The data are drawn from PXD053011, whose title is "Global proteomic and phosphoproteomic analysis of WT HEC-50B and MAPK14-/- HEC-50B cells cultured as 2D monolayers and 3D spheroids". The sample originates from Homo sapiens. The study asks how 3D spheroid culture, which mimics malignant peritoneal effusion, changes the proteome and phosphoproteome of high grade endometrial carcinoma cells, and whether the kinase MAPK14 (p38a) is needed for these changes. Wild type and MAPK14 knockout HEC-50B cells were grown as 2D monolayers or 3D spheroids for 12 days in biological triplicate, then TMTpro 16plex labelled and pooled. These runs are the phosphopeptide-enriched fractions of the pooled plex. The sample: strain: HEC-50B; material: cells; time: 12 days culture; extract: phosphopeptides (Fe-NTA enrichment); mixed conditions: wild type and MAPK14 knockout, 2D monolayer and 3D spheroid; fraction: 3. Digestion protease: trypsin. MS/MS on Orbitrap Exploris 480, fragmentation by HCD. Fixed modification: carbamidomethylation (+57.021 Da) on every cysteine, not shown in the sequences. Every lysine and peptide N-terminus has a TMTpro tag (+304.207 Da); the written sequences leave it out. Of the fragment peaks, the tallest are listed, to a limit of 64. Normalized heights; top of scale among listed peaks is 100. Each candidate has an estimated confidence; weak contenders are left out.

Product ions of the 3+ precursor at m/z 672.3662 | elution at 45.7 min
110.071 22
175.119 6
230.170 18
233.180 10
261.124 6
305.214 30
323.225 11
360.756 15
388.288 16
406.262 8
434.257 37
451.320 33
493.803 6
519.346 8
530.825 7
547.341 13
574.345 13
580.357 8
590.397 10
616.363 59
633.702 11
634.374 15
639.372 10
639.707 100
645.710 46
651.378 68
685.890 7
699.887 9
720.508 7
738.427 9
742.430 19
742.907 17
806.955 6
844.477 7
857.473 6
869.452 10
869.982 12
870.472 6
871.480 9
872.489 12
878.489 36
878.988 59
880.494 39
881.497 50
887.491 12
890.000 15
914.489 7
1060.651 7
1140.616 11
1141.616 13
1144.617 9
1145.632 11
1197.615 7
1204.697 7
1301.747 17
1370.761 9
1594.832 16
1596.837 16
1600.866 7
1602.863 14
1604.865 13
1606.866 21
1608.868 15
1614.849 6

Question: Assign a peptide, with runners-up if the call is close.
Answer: EIS(+79.97)PGSGPGEIRK, secure

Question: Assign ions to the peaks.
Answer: cleaved tag 305.21, y3^2+ 360.76, a1 406.26, b1 434.26, y1 451.32, y6-NH3^2+ 493.80, a2 519.35, y7^2+ 530.83, b2 547.34, y8^2+ 574.35, y2-NH3 590.40, b3-H3PO4 616.36, precursor-H3PO4^3+ 639.71, y10^2+ 651.38, y11-H3PO4^2+ 685.89, y3 720.51, y12-H3PO4^2+ 742.43, b6-H3PO4 857.47, b7-H3PO4 914.49, y7 1060.65, b10-H3PO4 1197.62, y9 1204.70, y10 1301.75, y11-H3PO4 1370.76

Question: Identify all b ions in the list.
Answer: b1 and b2.